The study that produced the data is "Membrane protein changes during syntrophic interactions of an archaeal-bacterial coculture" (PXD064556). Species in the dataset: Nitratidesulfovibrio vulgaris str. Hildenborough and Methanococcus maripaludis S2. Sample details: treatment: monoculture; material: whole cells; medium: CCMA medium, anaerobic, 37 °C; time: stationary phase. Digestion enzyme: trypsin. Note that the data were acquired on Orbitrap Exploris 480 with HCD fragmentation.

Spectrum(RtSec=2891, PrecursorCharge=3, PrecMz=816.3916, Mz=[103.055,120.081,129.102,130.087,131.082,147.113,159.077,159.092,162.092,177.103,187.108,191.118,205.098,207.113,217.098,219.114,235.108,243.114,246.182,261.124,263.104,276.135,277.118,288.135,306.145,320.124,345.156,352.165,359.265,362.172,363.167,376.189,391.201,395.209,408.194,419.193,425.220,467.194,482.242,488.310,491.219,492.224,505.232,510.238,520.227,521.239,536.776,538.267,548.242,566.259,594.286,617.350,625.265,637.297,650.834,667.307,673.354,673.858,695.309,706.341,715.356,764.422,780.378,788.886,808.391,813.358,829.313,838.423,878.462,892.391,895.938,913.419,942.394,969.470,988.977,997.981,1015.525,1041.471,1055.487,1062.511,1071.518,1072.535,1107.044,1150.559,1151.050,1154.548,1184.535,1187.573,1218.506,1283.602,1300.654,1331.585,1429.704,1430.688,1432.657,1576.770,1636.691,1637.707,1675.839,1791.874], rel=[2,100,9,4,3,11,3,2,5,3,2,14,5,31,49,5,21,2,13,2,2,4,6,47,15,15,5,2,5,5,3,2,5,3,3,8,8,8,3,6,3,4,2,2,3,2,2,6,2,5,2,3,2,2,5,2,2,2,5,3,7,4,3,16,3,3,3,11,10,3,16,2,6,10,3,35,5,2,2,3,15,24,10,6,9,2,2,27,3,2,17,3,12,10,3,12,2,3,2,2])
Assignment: FSAFGFDVFEIDGHNFEEIVK
Estimated confidence: confident
Modifications: none
Formula: C116H159N25O34
Calculated monoisotopic mass: 2446.1481 Da
Source protein: Transketolase, N terminal half (MMP1115, Q6LY76)
Position in protein: 202-222
Order taken from the database: none
Assigned peaks: {"F immonium": 120.081, "y(1)-H2O": 129.102, "y(1)-NH3": 130.087, "int. SA-CO": 131.082, "y(1)": 147.113, "int. SA": 159.077, "int. FG-CO": 177.103, "int. AF-CO": 191.118, "int. FG": 205.098, "a(2)": 207.113, "b(2)-H2O": 217.098, "int. AF": 219.114, "b(2)": 235.108, "y(2)": 246.182, "int. FD": 263.104, "int. AFG": 276.135, "int. FE": 277.118, "b(3)-H2O": 288.135, "b(3)": 306.145, "int. GFD": 320.124, "int. FGF": 352.165, "y(3)": 359.265, "int. FDV": 362.172, "int. SAFG": 363.167, "int. VFE": 376.189, "int. GFDV": 419.193, "int. FGFD": 467.194, "a(5)": 482.242, "y(4)": 488.310, "int. DVFE": 491.219, "b(5)-H2O": 492.224, "int. FEID": 505.232, "b(5)": 510.238, "y(9)++": 536.776, "y(10)++": 594.286, "y(5)": 617.350, "y(11)++": 650.834, "y(12)-H2O++": 706.341, "y(12)++": 715.356, "y(6)": 764.422, "y(13)-NH3++": 780.378, "y(13)++": 788.886, "y(14)++": 838.423, "y(7)": 878.462, "y(15)++": 895.938, "y(16)++": 969.470, "y(17)-H2O++": 988.977, "y(17)++": 997.981, "y(8)": 1015.525, "y(18)-H2O++": 1062.511, "y(18)++": 1071.518, "y(9)": 1072.535, "y(19)++": 1107.044, "y(20)++": 1150.559, "y(10)": 1187.573, "y(11)": 1300.654, "y(12)": 1429.704, "b(13)": 1432.657, "y(13)": 1576.770, "y(14)": 1675.839}